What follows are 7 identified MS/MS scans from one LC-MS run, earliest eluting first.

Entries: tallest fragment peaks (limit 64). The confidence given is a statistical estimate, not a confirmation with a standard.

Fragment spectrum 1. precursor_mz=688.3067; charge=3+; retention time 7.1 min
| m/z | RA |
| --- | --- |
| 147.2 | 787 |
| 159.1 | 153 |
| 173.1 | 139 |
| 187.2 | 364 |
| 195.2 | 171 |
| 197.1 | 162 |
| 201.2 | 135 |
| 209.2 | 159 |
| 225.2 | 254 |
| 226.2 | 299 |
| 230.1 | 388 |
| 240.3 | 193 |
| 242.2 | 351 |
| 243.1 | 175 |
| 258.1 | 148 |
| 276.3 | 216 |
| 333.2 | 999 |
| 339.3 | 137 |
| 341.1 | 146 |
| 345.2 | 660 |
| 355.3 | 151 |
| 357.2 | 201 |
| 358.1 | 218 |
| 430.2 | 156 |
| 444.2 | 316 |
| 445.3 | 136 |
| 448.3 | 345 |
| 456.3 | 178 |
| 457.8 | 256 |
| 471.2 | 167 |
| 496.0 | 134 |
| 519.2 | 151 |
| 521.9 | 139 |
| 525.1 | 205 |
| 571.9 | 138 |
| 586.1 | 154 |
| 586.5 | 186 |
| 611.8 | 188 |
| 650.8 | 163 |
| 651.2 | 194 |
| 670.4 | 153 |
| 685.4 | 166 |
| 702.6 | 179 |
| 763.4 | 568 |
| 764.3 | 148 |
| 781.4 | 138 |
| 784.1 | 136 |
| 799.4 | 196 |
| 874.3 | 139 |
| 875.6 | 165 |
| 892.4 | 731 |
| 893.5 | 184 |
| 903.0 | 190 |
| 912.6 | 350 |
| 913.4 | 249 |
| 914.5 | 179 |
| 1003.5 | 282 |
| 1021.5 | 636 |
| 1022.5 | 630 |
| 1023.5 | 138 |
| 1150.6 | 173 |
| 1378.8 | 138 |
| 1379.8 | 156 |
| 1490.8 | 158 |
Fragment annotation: y1 147.2 | y2 276.3 | y3 333.2 | y4 448.3 | y7 763.4 | y8 892.4 | y9 1021.5 | b2 242.2 | b3 357.2 | b4 471.2 | b6 685.4 | b7 799.4 | b8^2 457.8 | b9^2 521.9 | b11^2 651.2 | y2-H2O 258.1 | y4-H2O 430.2 | y8-H2O 874.3 | y9-H2O 1003.5 | b3-H2O 339.3 | b7-H2O 781.4 | b12-H2O^2 670.4 | b10^2 or b5 586.5 | y7 13C 764.3 | y8 13C 893.5
Potential peptides:
  LKDNDVNDKEEGEEDGEK (confident)
Formula: C82H131N23O39 | Calculated mass: 2061.8975 Da | Precursor error: +0.4 ppm | Observed mass: 2061.898 Da | Order not fixed by the main ion series: L1-K2, D5-V6, G12-E14

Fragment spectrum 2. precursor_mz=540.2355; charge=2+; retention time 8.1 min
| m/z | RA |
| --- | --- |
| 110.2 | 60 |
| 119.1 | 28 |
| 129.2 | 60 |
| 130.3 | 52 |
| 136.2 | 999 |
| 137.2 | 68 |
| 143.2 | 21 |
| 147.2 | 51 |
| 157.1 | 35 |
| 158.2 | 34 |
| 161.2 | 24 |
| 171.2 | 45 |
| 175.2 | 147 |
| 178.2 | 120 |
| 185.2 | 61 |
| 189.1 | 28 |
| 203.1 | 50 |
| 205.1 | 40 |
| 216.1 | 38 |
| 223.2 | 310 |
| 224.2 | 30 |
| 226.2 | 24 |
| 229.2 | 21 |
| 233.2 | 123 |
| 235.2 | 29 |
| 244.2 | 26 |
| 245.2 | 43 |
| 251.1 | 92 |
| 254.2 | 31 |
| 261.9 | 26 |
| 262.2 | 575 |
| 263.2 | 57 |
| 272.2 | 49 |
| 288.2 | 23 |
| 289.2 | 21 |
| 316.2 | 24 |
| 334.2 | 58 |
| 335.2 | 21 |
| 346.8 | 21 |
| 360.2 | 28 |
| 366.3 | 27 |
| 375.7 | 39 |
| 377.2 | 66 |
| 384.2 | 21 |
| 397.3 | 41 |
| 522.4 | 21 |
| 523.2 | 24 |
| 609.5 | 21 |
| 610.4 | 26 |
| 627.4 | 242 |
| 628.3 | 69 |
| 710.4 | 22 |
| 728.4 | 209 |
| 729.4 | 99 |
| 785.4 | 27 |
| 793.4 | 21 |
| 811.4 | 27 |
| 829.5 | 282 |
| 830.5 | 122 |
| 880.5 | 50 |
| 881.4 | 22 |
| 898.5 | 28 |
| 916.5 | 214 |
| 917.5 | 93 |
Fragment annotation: y1 175.2 | y2 262.2 | y3 377.2 | y5 627.4 | y6 728.4 | y7 829.5 | y8 916.5 | b2 251.1 | y1-H2O 157.1 | y2-H2O 244.2 | y2-NH3 245.2 | y3-NH3 360.2 | y5-NH3 610.4 | y6-H2O 710.4 | y7-H2O 811.4 | y8-H2O 898.5 | b2-H2O 233.2 | b3-H2O 334.2 | a2 223.2 | y5 13C 628.3 | y6 13C 729.4 | y7 13C 830.5 | y8 13C 917.5
Potential peptides:
  YSTTSYDSR (confident)
Formula: C45H66N12O19 | Calculated mass: 1078.4567 Da | Precursor error: -0.3 ppm | Observed mass: 1078.456 Da | Order not fixed by the main ion series: S5-Y6

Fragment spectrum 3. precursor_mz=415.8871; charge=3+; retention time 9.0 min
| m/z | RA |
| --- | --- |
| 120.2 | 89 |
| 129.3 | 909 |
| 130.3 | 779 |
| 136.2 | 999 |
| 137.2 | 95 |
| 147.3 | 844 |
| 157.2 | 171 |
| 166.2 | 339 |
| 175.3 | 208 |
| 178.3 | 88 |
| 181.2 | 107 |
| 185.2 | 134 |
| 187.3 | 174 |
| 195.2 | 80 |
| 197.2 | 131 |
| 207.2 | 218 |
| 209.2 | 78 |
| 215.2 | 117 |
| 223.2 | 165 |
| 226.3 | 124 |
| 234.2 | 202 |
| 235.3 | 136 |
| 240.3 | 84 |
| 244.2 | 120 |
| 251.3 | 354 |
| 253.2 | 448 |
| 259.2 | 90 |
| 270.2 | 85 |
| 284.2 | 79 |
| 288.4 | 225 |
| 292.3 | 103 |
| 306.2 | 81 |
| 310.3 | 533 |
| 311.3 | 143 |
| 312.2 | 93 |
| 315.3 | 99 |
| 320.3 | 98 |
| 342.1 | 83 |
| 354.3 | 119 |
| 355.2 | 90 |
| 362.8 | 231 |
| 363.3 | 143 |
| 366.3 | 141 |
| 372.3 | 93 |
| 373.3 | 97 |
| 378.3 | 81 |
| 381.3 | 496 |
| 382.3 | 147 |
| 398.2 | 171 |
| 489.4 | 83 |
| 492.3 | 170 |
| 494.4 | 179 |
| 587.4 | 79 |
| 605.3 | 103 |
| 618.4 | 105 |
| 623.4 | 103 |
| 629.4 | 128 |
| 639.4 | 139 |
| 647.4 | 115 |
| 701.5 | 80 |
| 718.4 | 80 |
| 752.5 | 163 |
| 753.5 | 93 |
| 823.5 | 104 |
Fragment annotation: y1 147.3 | y2 310.3 | y3 381.3 | b2 251.3 | b3 366.3 | y1-H2O 129.3 | y2-H2O 292.3 | y3-H2O 363.3 | a2 223.2 | y4 or b4 494.4 | y5 or b5 623.4 | y6 or b6 752.5 | imm. Y 136.2 | y3 13C 382.3
Potential peptides:
  IHDKEEIAYK (confident)
Formula: C56H88N14O18 | Calculated mass: 1244.6401 Da | Precursor error: -0.5 ppm | Observed mass: 1244.639 Da | Order not fixed by the main ion series: I1-H2, K4-I7

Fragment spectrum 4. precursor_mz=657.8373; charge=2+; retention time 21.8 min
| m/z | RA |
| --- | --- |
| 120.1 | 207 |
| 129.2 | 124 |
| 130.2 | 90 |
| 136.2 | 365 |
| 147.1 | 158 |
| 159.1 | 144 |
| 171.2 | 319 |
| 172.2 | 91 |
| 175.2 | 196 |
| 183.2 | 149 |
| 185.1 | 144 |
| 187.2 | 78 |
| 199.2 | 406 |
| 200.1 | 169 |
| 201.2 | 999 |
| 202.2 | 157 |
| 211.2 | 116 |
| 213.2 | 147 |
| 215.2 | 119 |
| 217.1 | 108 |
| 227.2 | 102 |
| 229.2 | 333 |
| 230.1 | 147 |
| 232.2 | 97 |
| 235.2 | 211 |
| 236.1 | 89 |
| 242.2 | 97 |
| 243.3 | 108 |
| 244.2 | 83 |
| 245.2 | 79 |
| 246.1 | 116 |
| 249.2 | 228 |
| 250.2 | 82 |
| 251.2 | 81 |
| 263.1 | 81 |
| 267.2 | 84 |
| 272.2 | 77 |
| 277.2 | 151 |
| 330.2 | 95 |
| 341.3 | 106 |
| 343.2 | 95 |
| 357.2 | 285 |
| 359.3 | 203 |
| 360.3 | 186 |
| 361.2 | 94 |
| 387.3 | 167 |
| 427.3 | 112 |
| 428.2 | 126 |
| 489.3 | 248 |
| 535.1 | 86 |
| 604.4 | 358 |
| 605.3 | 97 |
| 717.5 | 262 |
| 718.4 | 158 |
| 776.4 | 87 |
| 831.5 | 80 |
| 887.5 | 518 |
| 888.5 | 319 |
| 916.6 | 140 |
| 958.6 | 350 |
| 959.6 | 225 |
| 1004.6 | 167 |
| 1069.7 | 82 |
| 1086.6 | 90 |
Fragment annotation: y1 175.2 | y2 232.2 | y3 360.3 | y4 489.3 | y5 604.4 | y6 717.5 | y6^2 359.3 | y8 887.5 | y9 958.6 | y10 1086.6 | b2 229.2 | b3 357.2 | b4 428.2 | y3-NH3 343.2 | b2-H2O 211.2 | a2 201.2 | y5 13C 605.3 | y6 13C 718.4 | y8 13C 888.5 | y9 13C 959.6
Potential peptides:
  DIQAGLIDEQGR (confident)
Formula: C54H91N17O21 | Calculated mass: 1313.6575 Da | Precursor error: +1.9 ppm | Observed mass: 1313.660 Da | Order not fixed by the main ion series: D1-I2, G5-L6

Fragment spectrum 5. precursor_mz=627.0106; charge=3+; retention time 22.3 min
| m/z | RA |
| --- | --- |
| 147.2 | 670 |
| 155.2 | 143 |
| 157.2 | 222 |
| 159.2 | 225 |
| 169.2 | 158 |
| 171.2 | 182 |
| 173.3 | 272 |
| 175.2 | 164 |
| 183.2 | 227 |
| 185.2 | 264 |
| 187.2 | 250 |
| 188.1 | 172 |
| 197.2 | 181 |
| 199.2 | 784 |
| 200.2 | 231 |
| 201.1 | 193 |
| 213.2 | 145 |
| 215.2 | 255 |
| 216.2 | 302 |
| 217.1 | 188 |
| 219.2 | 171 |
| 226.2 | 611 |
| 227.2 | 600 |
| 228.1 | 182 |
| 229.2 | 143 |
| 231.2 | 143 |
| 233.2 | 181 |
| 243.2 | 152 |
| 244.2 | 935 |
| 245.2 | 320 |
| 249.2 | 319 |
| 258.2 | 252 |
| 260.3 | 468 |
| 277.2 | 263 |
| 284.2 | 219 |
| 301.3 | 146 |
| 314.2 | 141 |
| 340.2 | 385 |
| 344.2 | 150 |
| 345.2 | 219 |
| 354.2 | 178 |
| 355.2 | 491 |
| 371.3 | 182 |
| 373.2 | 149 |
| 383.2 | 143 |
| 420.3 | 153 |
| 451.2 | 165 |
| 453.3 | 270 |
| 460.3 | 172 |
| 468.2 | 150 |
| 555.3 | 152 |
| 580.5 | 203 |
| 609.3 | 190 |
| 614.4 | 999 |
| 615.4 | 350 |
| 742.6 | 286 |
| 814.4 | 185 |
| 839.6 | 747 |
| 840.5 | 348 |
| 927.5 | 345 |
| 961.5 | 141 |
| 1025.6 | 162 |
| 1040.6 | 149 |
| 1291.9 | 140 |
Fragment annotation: y1 147.2 | y2 260.3 | y5 614.4 | y6 742.6 | y7 839.6 | y11 1291.9 | b3 244.2 | b4 373.2 | b5 460.3 | b8 814.4 | b9 927.5 | b10 1040.6 | y3-H2O 371.3 | b3-H2O 226.2 | b4-H2O 355.2 | a3 216.2 | a4 345.2 | y5 13C 615.4 | y7 13C 840.5
Potential peptides:
  AGDESKPELLPKPQELK (confident)
Formula: C83H139N21O28 | Calculated mass: 1878.0098 Da | Precursor error: +0.1 ppm | Observed mass: 1878.010 Da | Order not fixed by the main ion series: A1-D3, P7-E8, P13-E15

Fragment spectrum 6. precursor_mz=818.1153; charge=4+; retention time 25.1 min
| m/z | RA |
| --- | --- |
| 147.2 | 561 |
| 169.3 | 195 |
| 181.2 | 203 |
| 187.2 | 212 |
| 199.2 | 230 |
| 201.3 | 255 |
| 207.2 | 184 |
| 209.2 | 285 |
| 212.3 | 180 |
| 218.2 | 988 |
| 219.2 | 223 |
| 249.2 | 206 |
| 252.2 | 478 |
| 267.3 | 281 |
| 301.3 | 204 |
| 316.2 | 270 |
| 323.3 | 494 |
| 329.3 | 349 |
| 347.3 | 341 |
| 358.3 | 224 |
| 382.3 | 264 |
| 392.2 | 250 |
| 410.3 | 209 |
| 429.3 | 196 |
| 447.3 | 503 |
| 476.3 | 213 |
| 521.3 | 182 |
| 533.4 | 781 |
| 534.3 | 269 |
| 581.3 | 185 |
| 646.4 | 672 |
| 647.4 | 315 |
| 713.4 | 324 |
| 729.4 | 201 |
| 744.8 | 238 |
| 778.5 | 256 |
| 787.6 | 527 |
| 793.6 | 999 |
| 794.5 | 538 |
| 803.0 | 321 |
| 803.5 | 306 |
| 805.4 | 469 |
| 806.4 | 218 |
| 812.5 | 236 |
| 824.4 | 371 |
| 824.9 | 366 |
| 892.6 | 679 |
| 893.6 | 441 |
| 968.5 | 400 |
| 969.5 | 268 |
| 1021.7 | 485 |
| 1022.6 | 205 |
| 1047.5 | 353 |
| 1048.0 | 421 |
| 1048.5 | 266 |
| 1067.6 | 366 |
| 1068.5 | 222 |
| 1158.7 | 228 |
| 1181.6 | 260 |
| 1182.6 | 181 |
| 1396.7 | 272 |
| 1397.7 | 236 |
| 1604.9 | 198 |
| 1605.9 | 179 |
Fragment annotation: y1 147.2 | y2 218.2 | y3 347.3 | y4 476.3 | y5 533.4 | y5^2 267.3 | y6 646.4 | y7 793.6 | y8 892.6 | y9 1021.7 | y10 1158.7 | y14 1604.9 | y14^2 803.0 | y19^3 729.4 | y2-NH3 201.3 | y3-H2O 329.3 | b2-H2O 209.2 | b3-H2O 323.3 | b4-H2O 410.3 | b7-H2O 805.4 | b9-H2O 1067.6 | b10-H2O 1181.6 | b12-H2O 1396.7 | b14-H2O^2 824.4 | a2 199.2 | b18-H2O^2 or y27^3 1047.5 | y5 13C 534.3 | y6 13C 647.4 | y7 13C 794.5 | y8 13C 893.6 | y9 13C 1022.6 | y14 13C 1605.9
Potential peptides:
  EPNSEEHYVNSQHNPAYDHEVFLGEEAK (probable)
Formula: C142H201N39O51 | Calculated mass: 3268.4334 Da | Precursor error: -0.4 ppm | Observed mass: 3268.432 Da | Order not fixed by the main ion series: E1-V9, N10-N14, P15-D18

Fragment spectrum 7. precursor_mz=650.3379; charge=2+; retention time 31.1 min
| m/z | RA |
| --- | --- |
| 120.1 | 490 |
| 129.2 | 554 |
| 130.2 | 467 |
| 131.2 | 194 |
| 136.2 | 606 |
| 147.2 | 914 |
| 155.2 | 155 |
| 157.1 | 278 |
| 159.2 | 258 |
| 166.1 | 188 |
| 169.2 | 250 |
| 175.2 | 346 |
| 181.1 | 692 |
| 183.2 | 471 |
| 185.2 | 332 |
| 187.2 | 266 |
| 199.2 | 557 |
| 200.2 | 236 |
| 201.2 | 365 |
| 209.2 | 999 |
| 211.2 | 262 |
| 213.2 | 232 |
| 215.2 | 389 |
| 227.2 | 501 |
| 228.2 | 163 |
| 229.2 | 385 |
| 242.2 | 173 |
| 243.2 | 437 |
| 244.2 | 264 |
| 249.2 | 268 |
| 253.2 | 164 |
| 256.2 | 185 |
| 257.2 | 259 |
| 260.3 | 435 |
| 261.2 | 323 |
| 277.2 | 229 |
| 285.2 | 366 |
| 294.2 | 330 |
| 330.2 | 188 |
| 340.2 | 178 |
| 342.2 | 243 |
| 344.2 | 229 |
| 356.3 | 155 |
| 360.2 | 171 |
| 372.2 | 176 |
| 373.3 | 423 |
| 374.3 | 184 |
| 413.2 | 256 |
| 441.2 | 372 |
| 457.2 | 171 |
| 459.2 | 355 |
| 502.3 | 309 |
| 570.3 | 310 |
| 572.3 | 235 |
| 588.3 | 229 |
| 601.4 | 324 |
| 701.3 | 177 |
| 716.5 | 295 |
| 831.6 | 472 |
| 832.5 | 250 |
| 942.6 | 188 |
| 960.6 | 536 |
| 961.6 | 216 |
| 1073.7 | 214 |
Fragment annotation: y1 147.2 | y2 260.3 | y3 373.3 | y4 502.3 | y5 601.4 | y6 716.5 | y7 831.6 | y8 960.6 | y9 1073.7 | b2 227.2 | b3 340.2 | y1-H2O 129.2 | y2-H2O 242.2 | y3-NH3 356.3 | b2-H2O 209.2 | a2 199.2 | y7 13C 832.5 | y8 13C 961.6
Potential peptides:
  EPIEDDVELIK (confident)
Formula: C57H94N12O22 | Calculated mass: 1298.6606 Da | Precursor error: +0.5 ppm | Observed mass: 1298.661 Da | Order not fixed by the main ion series: E1-P2

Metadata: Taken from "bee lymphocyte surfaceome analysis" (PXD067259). The material is from Apis mellifera. The study maps the cell surface proteome (surfaceome) of honey bee hemocytes to catalogue proteins that mediate immune cell interactions. Hemocytes were shaved with trypsin to release surface peptides, which were analysed by shotgun proteomics alongside transcriptomics. Experimental condition: material: hemocytes; extract: cell-surface tryptic shaving peptides. The protease here was trypsin. Precursors were fragmented using HCD; instrument: Orbitrap Exploris 240. Fragment tolerance: 0.5 m/z.